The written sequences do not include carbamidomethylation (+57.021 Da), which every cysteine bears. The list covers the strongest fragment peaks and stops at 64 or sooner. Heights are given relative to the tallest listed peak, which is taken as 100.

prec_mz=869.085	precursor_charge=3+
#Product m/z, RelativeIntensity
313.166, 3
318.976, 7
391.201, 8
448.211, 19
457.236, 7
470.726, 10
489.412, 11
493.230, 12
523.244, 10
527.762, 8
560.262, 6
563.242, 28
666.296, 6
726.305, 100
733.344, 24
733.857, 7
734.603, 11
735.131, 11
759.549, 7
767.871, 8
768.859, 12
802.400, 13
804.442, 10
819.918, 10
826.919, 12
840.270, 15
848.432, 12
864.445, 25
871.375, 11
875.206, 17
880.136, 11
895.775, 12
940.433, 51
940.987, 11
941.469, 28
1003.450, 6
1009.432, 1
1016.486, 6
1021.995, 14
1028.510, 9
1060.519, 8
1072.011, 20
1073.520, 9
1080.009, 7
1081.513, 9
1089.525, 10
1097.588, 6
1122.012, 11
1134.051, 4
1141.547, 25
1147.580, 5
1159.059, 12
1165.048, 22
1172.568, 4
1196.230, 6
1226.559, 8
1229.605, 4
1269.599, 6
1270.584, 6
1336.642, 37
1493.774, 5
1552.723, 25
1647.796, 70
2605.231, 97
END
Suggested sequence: IYWSDSKEDVIESIK(+86.04)YDGTDR - 0.90
PTMs: hydroxyisobutyrylation on K15 | Elemental formula: C115H173N27O42 | Calculated mass: 2604.2231 Da | Explained intensity: 55% | Bonds covered: 10 of 20 | Organism: Mus musculus | Precursor neutral mass: 2604.233 Da
Labelled peaks: y4 448.211, y7++ 470.726, int(K(+86.04)YD) 493.230, y5 563.242, y6 726.305, b12++ 733.344, b13-H2O++ 767.871, y7 940.433, b16++ 1021.995, y17++ 1028.510, y18++ 1072.011, y19++ 1165.048, y10 1269.599, b11 1336.642, b13 1552.723, b14-H2O 1647.796, parent 2605.231

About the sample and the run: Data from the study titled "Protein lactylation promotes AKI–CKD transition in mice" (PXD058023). Species sampled: Mus musculus. Digestion: trypsin. The mass spectrometer was timsTOF Pro. Note that fragments of known charge are reported as if singly charged.